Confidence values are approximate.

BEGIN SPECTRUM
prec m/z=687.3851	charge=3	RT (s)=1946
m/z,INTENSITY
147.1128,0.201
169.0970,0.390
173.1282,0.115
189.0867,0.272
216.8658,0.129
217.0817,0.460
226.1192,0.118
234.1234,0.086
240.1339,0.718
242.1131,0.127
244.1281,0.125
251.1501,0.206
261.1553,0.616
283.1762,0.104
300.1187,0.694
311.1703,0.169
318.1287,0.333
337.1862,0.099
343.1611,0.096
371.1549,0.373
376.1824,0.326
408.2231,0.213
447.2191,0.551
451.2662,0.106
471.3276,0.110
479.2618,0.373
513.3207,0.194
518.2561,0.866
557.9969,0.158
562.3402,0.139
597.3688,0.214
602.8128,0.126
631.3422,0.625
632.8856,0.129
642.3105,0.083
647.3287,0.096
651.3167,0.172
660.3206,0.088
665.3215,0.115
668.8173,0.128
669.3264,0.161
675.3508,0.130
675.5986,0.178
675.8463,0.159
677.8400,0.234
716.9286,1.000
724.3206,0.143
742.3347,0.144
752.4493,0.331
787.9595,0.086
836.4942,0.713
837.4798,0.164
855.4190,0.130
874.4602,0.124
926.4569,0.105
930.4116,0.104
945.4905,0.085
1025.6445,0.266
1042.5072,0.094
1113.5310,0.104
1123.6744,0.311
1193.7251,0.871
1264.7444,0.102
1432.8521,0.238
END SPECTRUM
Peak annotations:
y1 +K	147.1128
y4 +PVK	471.3276
y9	1025.6445
y9^2	513.3207
y11 +PA	1193.7251
y11^2	597.3688
y12^2 +A	632.8856
y14 +PA	1432.8521
y14^2	716.9286
y15^2 +A	752.4493
y16^2 +A	787.9595
y17^2 +P	836.4942
b2 +SE	217.0817
b3 +T	318.1287
b3-H2O	300.1187
b4-H2O	371.1549
a2	189.0867
int(AP)	169.0970
int(APA)	240.1339
int(APAA)	311.1703
int(PAAP)	337.1862
int(PAAPA)	408.2231
int(PAAPAA)	479.2618
Suggested sequence: SETAPAAPAAPAPVEKTPVKK (0.99)
Formula: C92H154N24O29; Precursor mass error: +1.0 ppm; Protein: Histone H1.3 (H1-3, P43277); Neutral mass: 2059.133 Da; Order not fixed by the main ion series: S1-E2, P8-A9, P11-A12, P13-T17, P18-K20

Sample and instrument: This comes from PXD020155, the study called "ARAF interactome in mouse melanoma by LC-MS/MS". This sample is of Mus musculus origin. Conditions of this sample: strain: NRAS-mutated mouse melanoma cells; material: cultured melanoma cells; medium: HAM F-12 with 10% fetal bovine serum; extract: anti-ARAF immunoprecipitation, on-bead tryptic digest. Proteolysis was carried out with trypsin. Which instrument and fragmentation? Q Exactive HF-X and HCD.